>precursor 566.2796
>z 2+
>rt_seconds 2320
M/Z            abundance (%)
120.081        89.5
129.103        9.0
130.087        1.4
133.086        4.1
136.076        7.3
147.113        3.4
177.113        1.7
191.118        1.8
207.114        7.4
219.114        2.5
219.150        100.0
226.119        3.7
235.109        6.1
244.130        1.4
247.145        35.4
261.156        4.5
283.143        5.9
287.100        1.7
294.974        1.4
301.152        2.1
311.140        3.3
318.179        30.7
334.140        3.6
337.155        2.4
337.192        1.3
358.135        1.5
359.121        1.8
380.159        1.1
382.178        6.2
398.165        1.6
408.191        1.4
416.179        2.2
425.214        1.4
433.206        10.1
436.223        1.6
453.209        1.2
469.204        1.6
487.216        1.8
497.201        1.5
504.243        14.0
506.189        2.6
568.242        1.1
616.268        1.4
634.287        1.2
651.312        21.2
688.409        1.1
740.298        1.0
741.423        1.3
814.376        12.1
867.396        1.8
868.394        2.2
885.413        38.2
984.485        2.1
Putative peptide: FVAYFADGNK
Reliability: secure, 99%
Modifications: none | Monoisotopic mass: 1130.5397 Da | Error: +4.4 ppm | Order not shown by the fragments: none
Explained peaks:
- 120.081: immonium F
- 129.103: y1-18
- 130.087: y1-17
- 136.076: immonium Y
- 147.113: y1
- 191.118: int(FA-28)
- 207.114: int(AY-28)
- 219.114: int(FA)
- 219.150: a2
- 235.109: int(AY)
- 244.130: y2-17
- 247.145: b2
- 261.156: y2
- 283.143: int(YF-28)
- 287.100: int(DGN)
- 301.152: y3-17
- 311.140: int(YF)
- 318.179: b3
- 334.140: int(FAD)
- 358.135: int(ADGN)
- 382.178: int(AYF)
- 416.179: y4-17
- 433.206: y4
- 487.216: y5-17
- 497.201: int(YFAD)
- 504.243: y5
- 634.287: y6-17
- 651.312: y6
- 814.376: b7
- 867.396: y8-18
- 868.394: y8-17
- 885.413: y8
- 984.485: y9

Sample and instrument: Sample organism: Homo sapiens. Acquired with HCD fragmentation.